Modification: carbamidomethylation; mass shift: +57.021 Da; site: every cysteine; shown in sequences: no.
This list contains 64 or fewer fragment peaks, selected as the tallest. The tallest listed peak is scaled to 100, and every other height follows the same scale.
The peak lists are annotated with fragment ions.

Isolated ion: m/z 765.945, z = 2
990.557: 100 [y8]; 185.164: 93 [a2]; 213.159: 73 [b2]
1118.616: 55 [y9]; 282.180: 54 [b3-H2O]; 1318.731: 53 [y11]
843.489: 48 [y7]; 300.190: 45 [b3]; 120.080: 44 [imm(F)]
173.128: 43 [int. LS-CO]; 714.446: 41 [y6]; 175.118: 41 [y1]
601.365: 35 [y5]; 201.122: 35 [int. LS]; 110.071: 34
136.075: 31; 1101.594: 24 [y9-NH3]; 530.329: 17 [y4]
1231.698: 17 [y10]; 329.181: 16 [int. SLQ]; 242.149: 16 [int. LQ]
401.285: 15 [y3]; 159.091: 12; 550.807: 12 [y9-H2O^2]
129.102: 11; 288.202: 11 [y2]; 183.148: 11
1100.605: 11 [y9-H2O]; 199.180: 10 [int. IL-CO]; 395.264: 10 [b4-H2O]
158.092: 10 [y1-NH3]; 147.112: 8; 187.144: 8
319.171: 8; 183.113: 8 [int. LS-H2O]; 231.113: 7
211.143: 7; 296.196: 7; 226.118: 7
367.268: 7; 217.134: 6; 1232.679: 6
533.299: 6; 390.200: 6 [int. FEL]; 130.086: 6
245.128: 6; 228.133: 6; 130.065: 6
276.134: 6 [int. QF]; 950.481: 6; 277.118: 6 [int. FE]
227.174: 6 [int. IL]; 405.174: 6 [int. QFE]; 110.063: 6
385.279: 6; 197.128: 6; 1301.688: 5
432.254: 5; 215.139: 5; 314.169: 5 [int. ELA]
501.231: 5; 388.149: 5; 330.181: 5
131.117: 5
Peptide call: VLSLQFELAEILR
Probability: 0.99
Formula: C71H119N17O20; Monoisotopic mass: 1529.8817 Da; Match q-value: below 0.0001; Protein: Bifunctional purine biosynthesis protein PurH (purH, A0A0K2GBZ2); Species: Nitrospira moscoviensis

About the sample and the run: Sample source (organism): Nitrospira moscoviensis. Proteins were digested with trypsin. Instrument used: Q Exactive.